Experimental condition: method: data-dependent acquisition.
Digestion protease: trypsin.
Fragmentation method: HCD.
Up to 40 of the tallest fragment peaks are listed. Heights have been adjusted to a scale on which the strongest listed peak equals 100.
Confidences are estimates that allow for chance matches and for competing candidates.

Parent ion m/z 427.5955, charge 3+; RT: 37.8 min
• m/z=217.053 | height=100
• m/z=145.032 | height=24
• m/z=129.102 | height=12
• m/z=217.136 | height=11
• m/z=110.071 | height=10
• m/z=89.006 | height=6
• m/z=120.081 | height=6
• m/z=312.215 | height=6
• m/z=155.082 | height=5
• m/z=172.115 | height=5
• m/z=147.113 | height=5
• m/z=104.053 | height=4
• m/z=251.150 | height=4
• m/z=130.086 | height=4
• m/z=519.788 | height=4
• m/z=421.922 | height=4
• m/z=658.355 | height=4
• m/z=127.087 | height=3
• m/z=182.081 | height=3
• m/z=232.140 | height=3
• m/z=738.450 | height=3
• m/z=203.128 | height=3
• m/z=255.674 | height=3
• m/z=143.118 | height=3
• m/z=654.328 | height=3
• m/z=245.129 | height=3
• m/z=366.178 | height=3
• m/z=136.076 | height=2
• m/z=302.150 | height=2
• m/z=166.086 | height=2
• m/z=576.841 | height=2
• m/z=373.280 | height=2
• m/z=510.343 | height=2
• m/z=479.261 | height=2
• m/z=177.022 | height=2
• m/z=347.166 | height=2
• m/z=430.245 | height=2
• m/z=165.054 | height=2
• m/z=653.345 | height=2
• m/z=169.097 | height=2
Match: KGPFIDLHLLK
Certainty: almost certain
Calculated monoisotopic mass: 1279.7652 Da | Bonds covered: 7 of 10 | Order not shown by the fragments: G2-F4
What each peak is: 110.071: imm(H), 120.081: imm(F), 129.102: y1-H2O, 130.086: y1-NH3, 147.113: y1, 169.097: b2-NH3, 255.674: y4 2+, 302.150: int. GPF, 312.215: y5 2+, 366.178: int. DLH, 373.280: y3, 421.922: precursor-NH3 3+, 430.245: b4, 479.261: int. IDLH, 510.343: y4, 576.841: y10 2+, 658.355: b6, 738.450: y6